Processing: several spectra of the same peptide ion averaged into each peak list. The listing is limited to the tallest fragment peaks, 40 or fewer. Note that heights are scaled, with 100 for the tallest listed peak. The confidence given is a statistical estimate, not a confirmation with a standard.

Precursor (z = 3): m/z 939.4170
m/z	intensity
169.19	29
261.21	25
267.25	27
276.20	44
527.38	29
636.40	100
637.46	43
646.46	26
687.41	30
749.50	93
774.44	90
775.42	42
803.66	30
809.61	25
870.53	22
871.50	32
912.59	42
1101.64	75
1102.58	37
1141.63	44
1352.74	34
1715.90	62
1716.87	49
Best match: DVISC(+57.02)FIHEPPGYC(+57.02)DNYLASAMEK
ID confidence: strong, 90%
Theoretical neutral mass: 2815.2292 Da
Matched intensity: 63%
Order not shown by the fragments: D1-E9, P11-G12, Y13-C14, D15-N16, A19-M22, E23-K24
Assigned peaks:
y2: 276.20
y6: 636.40
y6 isotope: 637.46
y7: 749.50
y14++: 809.61
y8: 912.59
b9: 1101.64
b9 isotope: 1102.58
y10: 1141.63
b12: 1352.74
y15: 1715.90
y15 isotope: 1716.87

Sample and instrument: The sample analysed here came from Zea mays. Fragmentation type: HCD. MS2 resolution: low (0.5 m/z tolerance).